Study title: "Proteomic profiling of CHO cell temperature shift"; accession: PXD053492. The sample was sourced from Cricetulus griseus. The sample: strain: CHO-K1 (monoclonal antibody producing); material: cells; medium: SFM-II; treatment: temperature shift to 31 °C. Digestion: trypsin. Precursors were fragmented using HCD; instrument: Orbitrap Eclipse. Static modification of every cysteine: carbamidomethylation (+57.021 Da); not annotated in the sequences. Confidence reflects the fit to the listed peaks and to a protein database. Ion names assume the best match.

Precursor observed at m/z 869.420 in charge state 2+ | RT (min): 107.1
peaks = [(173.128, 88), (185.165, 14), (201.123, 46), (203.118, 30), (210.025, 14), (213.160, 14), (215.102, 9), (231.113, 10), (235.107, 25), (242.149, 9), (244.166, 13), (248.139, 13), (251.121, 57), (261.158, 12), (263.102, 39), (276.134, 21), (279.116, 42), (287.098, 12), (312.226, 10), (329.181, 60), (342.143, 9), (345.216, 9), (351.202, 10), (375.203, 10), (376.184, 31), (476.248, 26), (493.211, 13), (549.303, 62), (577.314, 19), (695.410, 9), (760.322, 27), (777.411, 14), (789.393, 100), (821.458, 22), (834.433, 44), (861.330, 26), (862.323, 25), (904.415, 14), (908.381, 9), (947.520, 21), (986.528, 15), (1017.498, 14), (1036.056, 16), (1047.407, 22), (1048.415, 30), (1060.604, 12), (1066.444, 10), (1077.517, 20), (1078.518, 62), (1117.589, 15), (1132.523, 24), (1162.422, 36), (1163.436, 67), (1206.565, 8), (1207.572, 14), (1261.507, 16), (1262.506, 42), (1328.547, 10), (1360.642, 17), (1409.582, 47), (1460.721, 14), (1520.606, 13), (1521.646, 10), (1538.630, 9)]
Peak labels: y7 789.393; a2 251.121; b2 279.116; y10 1132.523; y12 1360.642; y8 904.415; y9 1017.498; b4 493.211; y2 261.158
What it could be:
#1 FMVDIDLDPGCTLNK (good, 90%)
Modified residues: only the fixed ones | Chemical formula: C75H120N18O25S2 | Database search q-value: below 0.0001 | Protein match: threonine--tRNA ligase (Tars1, G3HIQ0) | Residues: 645-659 | Protein's organism: Cricetulus griseus | Order not fixed by the main ion series: F1-M2, P9-L13, N14-K15